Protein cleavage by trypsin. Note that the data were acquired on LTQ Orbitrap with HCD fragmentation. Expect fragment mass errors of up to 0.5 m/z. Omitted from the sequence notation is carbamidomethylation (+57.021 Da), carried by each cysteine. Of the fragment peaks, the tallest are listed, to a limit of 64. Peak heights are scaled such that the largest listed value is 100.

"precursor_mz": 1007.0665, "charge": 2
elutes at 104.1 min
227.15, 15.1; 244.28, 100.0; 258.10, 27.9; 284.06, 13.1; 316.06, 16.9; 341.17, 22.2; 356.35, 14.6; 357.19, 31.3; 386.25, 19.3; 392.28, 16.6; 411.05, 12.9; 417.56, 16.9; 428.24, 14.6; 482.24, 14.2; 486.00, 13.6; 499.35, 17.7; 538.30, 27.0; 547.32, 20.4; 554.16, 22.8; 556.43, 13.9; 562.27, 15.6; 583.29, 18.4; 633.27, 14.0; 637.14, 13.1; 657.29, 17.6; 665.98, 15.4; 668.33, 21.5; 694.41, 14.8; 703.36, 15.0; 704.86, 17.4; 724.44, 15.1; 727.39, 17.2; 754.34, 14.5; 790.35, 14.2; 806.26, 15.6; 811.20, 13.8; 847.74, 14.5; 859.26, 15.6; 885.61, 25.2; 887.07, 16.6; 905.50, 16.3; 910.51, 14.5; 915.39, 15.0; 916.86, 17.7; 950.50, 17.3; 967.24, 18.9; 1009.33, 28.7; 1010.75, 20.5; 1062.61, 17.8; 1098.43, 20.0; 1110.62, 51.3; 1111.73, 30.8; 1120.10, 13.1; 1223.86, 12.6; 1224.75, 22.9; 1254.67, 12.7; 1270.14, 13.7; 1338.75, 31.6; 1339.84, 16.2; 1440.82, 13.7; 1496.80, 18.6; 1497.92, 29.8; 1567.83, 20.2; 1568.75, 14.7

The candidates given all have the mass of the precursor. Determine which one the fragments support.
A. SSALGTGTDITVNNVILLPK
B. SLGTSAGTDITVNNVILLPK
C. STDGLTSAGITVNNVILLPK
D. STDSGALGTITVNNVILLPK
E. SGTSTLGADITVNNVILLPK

Answer: B
Counting the matched b and y ions gives 10 for A, 12 for B, 8 for C, 8 for D and 10 for E.

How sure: near certain, 99%
Explained peaks: y2 at 244.28 | y10 at 1110.62 | y12 at 1338.75 | y3 at 357.19 | y10 iso1 at 1111.73 | b3 at 258.10 | b4-H2O at 341.17 | y15 at 1567.83 | y14 at 1496.80 | y5 at 583.29 | b8-H2O at 657.29 | y12 iso1 at 1339.84 | y15 iso1 at 1568.75 | b5-H2O at 428.24 | y8 at 910.51 | b9 at 790.35 | y11 at 1223.86